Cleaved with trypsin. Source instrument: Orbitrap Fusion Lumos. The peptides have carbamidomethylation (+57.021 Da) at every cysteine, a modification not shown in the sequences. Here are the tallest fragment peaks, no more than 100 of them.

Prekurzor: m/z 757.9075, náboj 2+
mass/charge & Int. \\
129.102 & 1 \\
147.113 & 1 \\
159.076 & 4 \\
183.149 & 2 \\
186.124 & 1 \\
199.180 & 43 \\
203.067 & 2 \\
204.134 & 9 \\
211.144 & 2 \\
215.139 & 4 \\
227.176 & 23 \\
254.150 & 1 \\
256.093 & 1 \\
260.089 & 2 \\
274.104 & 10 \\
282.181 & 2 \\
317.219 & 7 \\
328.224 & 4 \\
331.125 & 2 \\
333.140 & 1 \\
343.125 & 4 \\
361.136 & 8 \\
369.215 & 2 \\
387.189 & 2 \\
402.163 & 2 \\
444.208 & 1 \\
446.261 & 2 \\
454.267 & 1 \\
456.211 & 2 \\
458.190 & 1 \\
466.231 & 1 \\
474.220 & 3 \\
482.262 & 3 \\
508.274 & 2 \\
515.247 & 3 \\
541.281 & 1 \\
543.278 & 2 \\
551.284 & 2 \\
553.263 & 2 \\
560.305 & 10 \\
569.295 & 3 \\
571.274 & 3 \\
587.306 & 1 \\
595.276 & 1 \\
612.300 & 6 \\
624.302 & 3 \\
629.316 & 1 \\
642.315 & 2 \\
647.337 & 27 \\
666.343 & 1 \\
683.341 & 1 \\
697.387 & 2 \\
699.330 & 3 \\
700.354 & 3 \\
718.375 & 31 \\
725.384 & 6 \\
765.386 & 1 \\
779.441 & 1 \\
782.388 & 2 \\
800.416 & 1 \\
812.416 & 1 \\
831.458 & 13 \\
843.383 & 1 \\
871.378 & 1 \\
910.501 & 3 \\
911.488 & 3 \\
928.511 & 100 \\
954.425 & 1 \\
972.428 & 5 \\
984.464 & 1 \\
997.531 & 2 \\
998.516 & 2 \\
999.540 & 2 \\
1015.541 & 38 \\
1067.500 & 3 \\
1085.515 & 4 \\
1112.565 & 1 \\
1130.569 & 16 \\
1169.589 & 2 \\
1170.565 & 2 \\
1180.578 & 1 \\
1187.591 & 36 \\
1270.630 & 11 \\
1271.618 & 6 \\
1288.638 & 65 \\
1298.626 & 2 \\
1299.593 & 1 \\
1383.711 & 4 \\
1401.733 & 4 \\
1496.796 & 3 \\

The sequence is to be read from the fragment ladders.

Precursor m/z = 757.9075, charge = 2+, neutral mass = 1513.800 Da.

y ladder (C-terminus first), start = water + proton (19.018):
y1 147.113: +128.095 = K
y2 204.134: +57.021 = G
y3 317.219: +113.085 = L/I
y4 446.261: +129.042 = E
y5 560.305: +114.044 = N
y6 647.337: +87.032 = S
y7 718.375: +71.038 = A
y8 831.458: +113.083 = L/I
y9 928.511: +97.053 = P
y10 1015.541: +87.030 = S
y11 1130.569: +115.028 = D
y12 1187.591: +57.022 = G
y13 1288.638: +101.047 = T
y14 1401.733: +113.095 = L/I
What is left from the last y ion to MH+: 113.07 = L/I

b series, N-terminal residue first, counted from a proton (1.007):
b2 227.176: +226.169 = a gap consistent with L/I + L/I
b3 328.224: +101.048 = T
b(n) 587.306: +259.082 = maybe C(+57.02) + V, or M + Q; order not shown

The peptide in the match is LLTGDSPLASNELGK, at 1513.799 Da by calculation. Note that the steps do not separate L from I.

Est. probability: 99%
Marked peaks: 129.102 is y1-H2O; 147.113 is y1; 159.076 is int. TG; 183.149 is int. PL-CO; 186.124 is y2-H2O; 199.180 is a2; 203.067 is int. DS; 204.134 is y2; 211.144 is int. PL; 215.139 is int. LT; 227.176 is b2; 256.093 is int. TGD-H2O; 260.089 is int. GDS; 274.104 is int. TGD; 282.181 is int. PLA; 317.219 is y3; 328.224 is b3; 331.125 is int. SNE; 361.136 is int. TGDS; 369.215 is int. SPLA; 387.189 is int. LTGD; 402.163 is int. ASNE; 444.208 is int. SNEL; 446.261 is y4; 482.262 is b5-H2O; 508.274 is y10++; 543.278 is y5-NH3; 560.305 is y5; 569.295 is b6-H2O; 587.306 is b6; 612.300 is int. PLASNE; 647.337 is y6; 666.343 is b7-H2O; 718.375 is y7; 831.458 is y8; 910.501 is y9-H2O; 911.488 is y9-NH3; 928.511 is y9; 997.531 is y10-H2O; 998.516 is y10-NH3; 1015.541 is y10; 1112.565 is y11-H2O; 1130.569 is y11; 1169.589 is y12-H2O; 1170.565 is y12-NH3; 1180.578 is b12-H2O; 1187.591 is y12; 1270.630 is y13-H2O; 1271.618 is y13-NH3; 1288.638 is y13; 1383.711 is y14-H2O; 1401.733 is y14